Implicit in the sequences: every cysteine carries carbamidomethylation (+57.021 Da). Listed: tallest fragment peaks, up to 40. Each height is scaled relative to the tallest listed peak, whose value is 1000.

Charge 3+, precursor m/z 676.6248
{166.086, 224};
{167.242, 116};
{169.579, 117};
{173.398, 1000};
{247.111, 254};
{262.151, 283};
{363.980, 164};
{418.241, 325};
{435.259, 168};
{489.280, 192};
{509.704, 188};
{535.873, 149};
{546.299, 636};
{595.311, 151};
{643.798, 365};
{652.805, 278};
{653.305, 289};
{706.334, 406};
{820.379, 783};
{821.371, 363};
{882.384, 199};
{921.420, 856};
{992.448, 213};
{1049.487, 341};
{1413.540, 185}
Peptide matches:
- VM(ox)TCESPGTGATNCGAGVSR | 99%
Mods: oxidation on M2; Explained intensity: 66%; Backbone bonds with an ion: 11 of 19; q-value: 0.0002; Protein match: Periplasmic oligopeptide-binding protein (oppA, A0A0D8FXN5); Organism: Ferrimicrobium acidiphilum; Observed mass: 2026.853 Da; Peptide ends: one end was not made by the enzyme; Order not shown by the fragments: V1-M2, T3-S6, P7-T9, G17-V18, S19-R20
Labelled peaks: y9 921.420, y8 820.379, y6 546.299, y7 706.334, y14-H2O^2 643.798, y11 1049.487, y4 418.241, y14^2 isotope 653.305, y2 262.151, y14^2 652.805, b2 247.111, y10 992.448, y18-H2O^2 882.384, y5 489.280

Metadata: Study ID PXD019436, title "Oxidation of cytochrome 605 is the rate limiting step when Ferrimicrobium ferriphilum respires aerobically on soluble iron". The sample was taken from Ferrimicrobium acidiphilum DSM 19497. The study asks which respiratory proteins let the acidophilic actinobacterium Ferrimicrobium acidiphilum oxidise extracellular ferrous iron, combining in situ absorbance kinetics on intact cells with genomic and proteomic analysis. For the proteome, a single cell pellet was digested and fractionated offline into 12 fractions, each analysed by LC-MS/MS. Experimental condition: run type: fraction series; strain: DSM 19497; material: cells; fraction: basic reverse phase fraction 05. Cleavage enzyme: trypsin. Fragmentation by HCD; spectra measured on Orbitrap Fusion.